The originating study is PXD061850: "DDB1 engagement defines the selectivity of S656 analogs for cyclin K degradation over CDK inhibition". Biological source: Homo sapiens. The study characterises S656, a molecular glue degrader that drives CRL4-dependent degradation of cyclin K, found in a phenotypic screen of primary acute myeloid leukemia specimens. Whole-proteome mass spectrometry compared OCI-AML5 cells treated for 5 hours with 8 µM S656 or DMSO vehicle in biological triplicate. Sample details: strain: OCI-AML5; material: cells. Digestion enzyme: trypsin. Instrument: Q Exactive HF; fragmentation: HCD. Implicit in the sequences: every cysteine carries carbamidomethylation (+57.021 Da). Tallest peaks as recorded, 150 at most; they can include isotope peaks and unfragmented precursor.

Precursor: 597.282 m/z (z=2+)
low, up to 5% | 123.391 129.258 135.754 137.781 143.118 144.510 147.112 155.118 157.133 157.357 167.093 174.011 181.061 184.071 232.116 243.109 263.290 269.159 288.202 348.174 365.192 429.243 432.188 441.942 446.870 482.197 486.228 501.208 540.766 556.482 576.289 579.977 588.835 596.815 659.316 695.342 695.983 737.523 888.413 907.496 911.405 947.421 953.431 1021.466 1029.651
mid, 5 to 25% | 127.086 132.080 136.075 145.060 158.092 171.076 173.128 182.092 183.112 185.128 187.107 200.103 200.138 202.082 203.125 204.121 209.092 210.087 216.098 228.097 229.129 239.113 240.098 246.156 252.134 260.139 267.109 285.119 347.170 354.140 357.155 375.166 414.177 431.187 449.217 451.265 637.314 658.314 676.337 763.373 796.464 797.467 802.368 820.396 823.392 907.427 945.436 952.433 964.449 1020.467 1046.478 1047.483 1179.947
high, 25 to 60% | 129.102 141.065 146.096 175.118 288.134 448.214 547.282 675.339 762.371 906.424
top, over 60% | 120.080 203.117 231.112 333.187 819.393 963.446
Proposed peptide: [Delta:H(2)C(2)]-FGGSGSQVDSAR
Reliability: 0.85
Intensity explained: 68%
Cleavages seen: 11 of 11
Protein: 26S proteasome non-ATPase regulatory subunit 2 (PSMD2, Q13200)
Precursor neutral mass: 1192.549 Da
Order taken from the database: none
Peak assignments: 120.080 Imm-F | 145.060 int. GS | 146.096 a1 | 158.092 y1-NH3 | 175.118 y1 | 184.071 int. GGS-H2O | 202.082 int. GGS | 203.117 a2 | 204.121 a2 M+1 | 216.098 int. SQ | 229.129 y2-NH3 | 231.112 b2 | 232.116 b2 M+1 | 246.156 y2 | 260.139 a3 | 288.134 b3 | 333.187 y3 | 347.170 a4 | 348.174 a4 M+1 | 357.155 b4-H2O | 375.166 b4 | 414.177 b5-H2O | 431.187 y4-NH3 | 432.188 y4-NH3 M+1 | 448.214 y4 | 449.217 y4 M+1 | 501.208 b6-H2O | 547.282 y5 | 658.314 y6-NH3 | 659.316 y6-NH3 M+1 | 675.339 y6 | 676.337 y6 M+1 | 762.371 y7 | 763.373 y7 M+1 | 802.368 y8-NH3 | 819.393 y8 | 820.396 y8 M+1 | 888.413 y9-H2O | 906.424 y9 | 907.427 y9 M+1 | 945.436 y10-H2O | 963.446 y10 | 964.449 y10 M+1 | 1020.467 y11 | 1021.466 y11 M+1